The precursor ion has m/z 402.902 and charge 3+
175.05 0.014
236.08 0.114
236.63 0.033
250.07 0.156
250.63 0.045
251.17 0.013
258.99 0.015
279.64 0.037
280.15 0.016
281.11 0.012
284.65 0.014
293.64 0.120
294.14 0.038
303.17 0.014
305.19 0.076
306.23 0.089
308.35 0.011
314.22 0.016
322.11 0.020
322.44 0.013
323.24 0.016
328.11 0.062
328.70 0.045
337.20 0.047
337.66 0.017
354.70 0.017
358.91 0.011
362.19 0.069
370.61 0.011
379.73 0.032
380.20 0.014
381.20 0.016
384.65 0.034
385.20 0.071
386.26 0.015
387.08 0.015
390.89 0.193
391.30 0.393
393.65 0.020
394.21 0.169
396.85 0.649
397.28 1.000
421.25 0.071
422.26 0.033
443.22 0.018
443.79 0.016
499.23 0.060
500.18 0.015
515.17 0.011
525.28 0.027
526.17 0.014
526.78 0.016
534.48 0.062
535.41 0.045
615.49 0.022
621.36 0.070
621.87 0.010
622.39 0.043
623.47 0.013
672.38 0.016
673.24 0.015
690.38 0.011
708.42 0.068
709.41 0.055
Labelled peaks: y(3) +VFR at 421.25, y(4) +L at 534.48, y(5) +S at 621.36, y(6) +S at 708.42, b(1) +[TMTpro]-G at 362.19, b(2) +H at 499.23, b(2)++ at 250.07, b(3)++ +S at 293.64, b(4)++ +S at 337.20, b(5)++ +L at 394.21, y(2)-NH3 at 305.19, precursor-H2O+++ at 397.28, b(2) 13C at 500.18
Hits:
1. [TMTpro]-GHSSLVFR - 99%
Elemental formula: C48[13C]7H88N14[15N]2O14
Monoisotopic mass: 1205.6841 Da
Share of listed intensity explained: 44%
Taxon: Streptomyces formicae
Observed mass: 1205.684 Da
Residues whose order the peaks leave open: V6-R8

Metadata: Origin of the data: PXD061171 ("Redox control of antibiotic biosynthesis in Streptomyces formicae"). The sample was taken from Streptomyces formicae. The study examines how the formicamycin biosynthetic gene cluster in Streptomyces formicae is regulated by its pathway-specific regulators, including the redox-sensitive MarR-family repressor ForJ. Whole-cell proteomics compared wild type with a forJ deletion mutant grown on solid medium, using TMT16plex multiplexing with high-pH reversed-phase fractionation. Experimental condition: material: whole-cell biomass; medium: SFM agar; time: 5 days growth. Proteins were proteolysed with trypsin. How were the spectra acquired? On Orbitrap Eclipse, using CID. Fragment m/z values are accurate only to about 0.5.